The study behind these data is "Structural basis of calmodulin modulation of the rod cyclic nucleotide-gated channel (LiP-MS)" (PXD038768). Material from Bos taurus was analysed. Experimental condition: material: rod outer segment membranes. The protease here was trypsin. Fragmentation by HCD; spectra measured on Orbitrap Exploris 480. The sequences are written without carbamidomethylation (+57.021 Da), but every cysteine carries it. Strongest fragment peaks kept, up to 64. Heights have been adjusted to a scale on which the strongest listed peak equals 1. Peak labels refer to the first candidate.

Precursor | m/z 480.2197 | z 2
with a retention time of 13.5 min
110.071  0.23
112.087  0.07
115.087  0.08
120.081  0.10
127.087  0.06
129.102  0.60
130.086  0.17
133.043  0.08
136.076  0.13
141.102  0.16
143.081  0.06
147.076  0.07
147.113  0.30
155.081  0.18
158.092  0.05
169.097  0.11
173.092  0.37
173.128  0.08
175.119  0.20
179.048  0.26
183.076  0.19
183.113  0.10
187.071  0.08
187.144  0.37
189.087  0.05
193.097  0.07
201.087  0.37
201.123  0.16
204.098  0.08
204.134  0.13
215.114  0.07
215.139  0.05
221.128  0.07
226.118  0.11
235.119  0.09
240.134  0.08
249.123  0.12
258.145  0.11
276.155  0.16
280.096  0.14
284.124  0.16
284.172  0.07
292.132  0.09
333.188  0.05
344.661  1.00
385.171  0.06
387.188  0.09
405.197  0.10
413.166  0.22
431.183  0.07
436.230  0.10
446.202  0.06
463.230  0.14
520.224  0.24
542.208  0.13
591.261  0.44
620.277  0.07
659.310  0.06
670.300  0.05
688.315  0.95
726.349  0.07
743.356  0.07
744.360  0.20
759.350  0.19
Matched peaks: y1 (147.113), y2 (276.155), y3 (405.197), y4 (520.224), y5 (591.261), y6 (688.315), y6(2+) (344.661), y7 (759.350), b2 (201.087), y1-H2O (129.102), y1-NH3 (130.086), y2-H2O (258.145), y3-H2O (387.188), y6-H2O (670.300), b2-H2O (183.076), a2 (173.092), AA-CO internal (115.087), AP-CO internal (141.102), AA internal (143.081), AP internal (169.097), AD internal (187.071), AAP internal (240.134), PAD internal (284.124), PADE internal (413.166), PADEE internal (542.208)
Best hit: EAAPADEEK - 0.99
Molecular formula: C39H62N10O18
Explained intensity: 60%
Bonds covered: 7 of 8
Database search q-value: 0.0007
Species: Bos taurus
Precursor neutral mass: 958.425 Da
Termini: one end was not made by the enzyme
Order taken from the database: E1-A2